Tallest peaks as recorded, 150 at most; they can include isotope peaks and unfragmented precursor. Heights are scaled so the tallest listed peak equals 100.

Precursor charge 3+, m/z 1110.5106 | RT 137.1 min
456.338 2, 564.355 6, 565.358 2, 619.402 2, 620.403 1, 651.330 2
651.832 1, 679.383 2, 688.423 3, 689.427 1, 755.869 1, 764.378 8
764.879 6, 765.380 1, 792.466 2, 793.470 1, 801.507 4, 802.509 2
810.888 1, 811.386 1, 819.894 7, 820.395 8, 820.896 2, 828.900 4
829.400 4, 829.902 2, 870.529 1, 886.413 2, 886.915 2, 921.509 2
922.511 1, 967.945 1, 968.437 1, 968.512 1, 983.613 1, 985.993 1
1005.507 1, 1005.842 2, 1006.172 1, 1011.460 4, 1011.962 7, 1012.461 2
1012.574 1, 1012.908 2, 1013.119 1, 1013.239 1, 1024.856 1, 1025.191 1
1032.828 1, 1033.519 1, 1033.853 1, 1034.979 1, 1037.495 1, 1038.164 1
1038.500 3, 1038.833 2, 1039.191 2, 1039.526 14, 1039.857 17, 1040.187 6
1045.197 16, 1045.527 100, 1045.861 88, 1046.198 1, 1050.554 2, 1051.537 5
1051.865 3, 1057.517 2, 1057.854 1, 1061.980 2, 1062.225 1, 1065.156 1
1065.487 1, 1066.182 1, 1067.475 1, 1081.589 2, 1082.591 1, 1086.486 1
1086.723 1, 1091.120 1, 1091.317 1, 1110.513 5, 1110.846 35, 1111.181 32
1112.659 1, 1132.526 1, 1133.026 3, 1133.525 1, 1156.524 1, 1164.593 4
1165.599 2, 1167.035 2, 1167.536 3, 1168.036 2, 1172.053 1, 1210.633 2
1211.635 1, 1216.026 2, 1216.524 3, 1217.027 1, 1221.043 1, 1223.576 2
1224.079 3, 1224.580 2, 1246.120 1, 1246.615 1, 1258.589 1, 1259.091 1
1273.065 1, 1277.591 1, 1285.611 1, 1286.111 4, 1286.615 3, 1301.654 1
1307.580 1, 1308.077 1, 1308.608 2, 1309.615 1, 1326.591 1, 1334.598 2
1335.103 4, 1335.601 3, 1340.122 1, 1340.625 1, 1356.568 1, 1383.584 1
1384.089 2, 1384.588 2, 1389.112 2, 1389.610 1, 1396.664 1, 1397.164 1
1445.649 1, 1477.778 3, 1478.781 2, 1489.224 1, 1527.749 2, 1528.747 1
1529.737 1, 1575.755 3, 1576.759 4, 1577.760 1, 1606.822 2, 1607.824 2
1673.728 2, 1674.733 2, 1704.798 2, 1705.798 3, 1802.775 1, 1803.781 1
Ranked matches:
- [+229.1629]-LLYS[+79.9663]IS[+79.9663]LESYDEPEHNEELDSK[+229.1629]T	firm
PTMs: a TMT 6/10/11-plex tag on the N-terminus, phosphorylation on S4, phosphorylation on S6 and a TMT 6/10/11-plex tag on K22
Calculated monoisotopic mass: 3328.5083 Da
Share of listed intensity explained: 31%
Bonds covered: 16 of 22
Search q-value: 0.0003
Protein: START domain-containing protein (PF3D7_0911100, Q8I341)
Residues: 1143-1165
Organism: Plasmodium falciparum
Precursor neutral mass: 3328.510 Da
Stretches of unproven order: L1-L2, S4-I5, L7-E8, P13-E14, S21-T23
Annotation: y(3) = 564.355, y(4) = 679.383, y(5) = 792.466, y(6) = 921.509, y(7) = 1050.554, y(8) = 1164.593, y(9) = 1301.654, y(9)++ = 651.330, y(11) = 1527.749, y(11)++ = 764.378, y(12)++ = 828.900, y(13)++ = 886.413, y(14)++ = 967.945, y(15)++ = 1011.460, y(17)++ = 1132.526, y(18)++ = 1216.026, b(2) = 456.338, b(3) = 619.402, b(8) = 1308.608, b(11) = 1673.728, b(12) = 1802.775, b(20)++ = 1383.584, y(7)-NH3 = 1033.519, y(11)-NH3++ = 755.869, y(12)-H2O++ = 819.894, y(18)-H3PO4++ = 1167.035, y(19)-H3PO4++ = 1223.576, b(4)-H3PO4 = 688.423, b(5)-H3PO4 = 801.507, b(6)-H3PO4 = 968.512, b(7)-H3PO4 = 1081.589, b(8)-H3PO4 = 1210.633, b(11)-H3PO4 = 1575.755, b(12)-H3PO4 = 1704.798, b(20)-H3PO4++ = 1334.598, prec+++ = 1110.513, y(3) 13C = 565.358, b(3) 13C = 620.403, y(9)++ 13C = 651.832, b(4)-H3PO4 13C = 689.427, y(11)++ 13C = 764.879, y(11)++ 13C2 = 765.380, y(5) 13C = 793.470, b(5)-H3PO4 13C = 802.509, y(12)-H2O++ 13C = 820.395, y(12)-H2O++ 13C2 = 820.896, y(12)++ 13C = 829.400, y(12)++ 13C2 = 829.902, y(13)++ 13C = 886.915, y(6) 13C = 922.511, y(15)++ 13C = 1011.962, y(15)++ 13C2 = 1012.461, b(7)-H3PO4 13C = 1082.591, y(17)++ 13C = 1133.026, y(17)++ 13C2 = 1133.525, y(8) 13C = 1165.599, y(18)-H3PO4++ 13C = 1167.536, y(18)-H3PO4++ 13C2 = 1168.036, b(8)-H3PO4 13C = 1211.635, y(18)++ 13C = 1216.524, y(18)++ 13C2 = 1217.027, y(19)-H3PO4++ 13C = 1224.079, y(19)-H3PO4++ 13C2 = 1224.580, b(8) 13C = 1309.615, b(20)-H3PO4++ 13C = 1335.103, b(20)-H3PO4++ 13C2 = 1335.601, b(20)++ 13C = 1384.089, b(20)++ 13C2 = 1384.588, y(11) 13C = 1528.747, b(11)-H3PO4 13C = 1576.759, b(11)-H3PO4 13C2 = 1577.760, b(11) 13C = 1674.733, b(12)-H3PO4 13C = 1705.798, b(12) 13C = 1803.781

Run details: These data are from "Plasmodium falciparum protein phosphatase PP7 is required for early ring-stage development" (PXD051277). The sample analysed here came from Plasmodium falciparum 3D7. Sample conditions: strain: 3D7 DiCre PP7-HA:loxP; material: schizonts (saponin-lysed parasite pellet); medium: RPMI 1640 with Albumax II in human erythrocytes; extract: SMOAC phosphopeptide enrichment, basic reversed-phase fractionation; tmt channels: vehicle (DMSO) vs rapamycin-induced PP7 disruption, 5 each; fraction: fraction 4. Protease for the digest: trypsin. The measurements used Orbitrap Eclipse as the mass spectrometer and CID for fragmentation.